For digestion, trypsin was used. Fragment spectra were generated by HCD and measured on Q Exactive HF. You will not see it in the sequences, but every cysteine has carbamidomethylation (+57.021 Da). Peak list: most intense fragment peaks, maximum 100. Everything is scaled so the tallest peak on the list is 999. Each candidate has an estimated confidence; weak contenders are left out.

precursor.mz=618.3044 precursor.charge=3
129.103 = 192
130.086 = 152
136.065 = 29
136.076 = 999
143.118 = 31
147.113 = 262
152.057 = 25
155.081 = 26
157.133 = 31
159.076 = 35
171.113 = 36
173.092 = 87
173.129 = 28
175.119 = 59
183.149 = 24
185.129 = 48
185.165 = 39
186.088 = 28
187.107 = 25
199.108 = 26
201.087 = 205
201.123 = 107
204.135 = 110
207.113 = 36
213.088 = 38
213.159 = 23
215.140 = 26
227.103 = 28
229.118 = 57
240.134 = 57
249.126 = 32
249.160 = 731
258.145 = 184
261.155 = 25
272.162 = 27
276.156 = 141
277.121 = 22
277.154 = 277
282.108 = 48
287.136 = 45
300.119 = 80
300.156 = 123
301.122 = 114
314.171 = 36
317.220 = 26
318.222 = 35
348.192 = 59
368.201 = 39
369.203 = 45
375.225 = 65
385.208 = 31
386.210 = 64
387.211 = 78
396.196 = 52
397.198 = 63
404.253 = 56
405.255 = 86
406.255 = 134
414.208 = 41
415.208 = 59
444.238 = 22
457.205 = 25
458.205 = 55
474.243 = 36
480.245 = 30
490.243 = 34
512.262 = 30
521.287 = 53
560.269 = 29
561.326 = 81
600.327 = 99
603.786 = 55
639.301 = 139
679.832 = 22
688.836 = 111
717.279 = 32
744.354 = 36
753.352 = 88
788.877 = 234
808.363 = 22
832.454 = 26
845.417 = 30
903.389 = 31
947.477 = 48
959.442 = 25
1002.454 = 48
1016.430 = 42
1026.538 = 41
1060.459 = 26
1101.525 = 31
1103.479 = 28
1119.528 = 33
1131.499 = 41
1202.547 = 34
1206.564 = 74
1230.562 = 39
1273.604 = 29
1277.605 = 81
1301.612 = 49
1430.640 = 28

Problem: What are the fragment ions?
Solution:
147.113	y1 +K
276.156	y2 +E
375.225	y3 +V
561.326	y5 +SV
832.454	y7 +RN[Deamidated]
947.477	y8 +D
474.243	y8^2
1119.528	y10 +GD
560.269	y10^2
1206.564	y11 +S
603.786	y11^2
1277.605	y12 +A
639.301	y12^2
688.836	y13^2 +V
753.352	y14^2 +E
788.877	y15^2 +A
845.417	y16^2 +L
277.154	b2 +YL
348.192	b3 +A
129.103	y1-H2O
130.086	y1-NH3
258.145	y2-H2O
272.162	y5-H2O^2
1101.525	y10-H2O
679.832	y13-H2O^2
744.354	y14-H2O^2
249.160	a2
143.118	int. VA-CO
157.133	int. LA-CO
159.076	int. AS
171.113	int. VA
173.092	int. AE-CO
185.129	int. LA
187.107	int. SV
201.087	int. AE
201.123	int. EV-CO
229.118	int. EV
300.156	int. AEV
314.171	int. LAE
136.076	Imm-Y

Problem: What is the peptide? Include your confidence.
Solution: YLAEVASGDDRN[Deamidated]SVVEK
Confidence: 99%
Alternative assignments: none found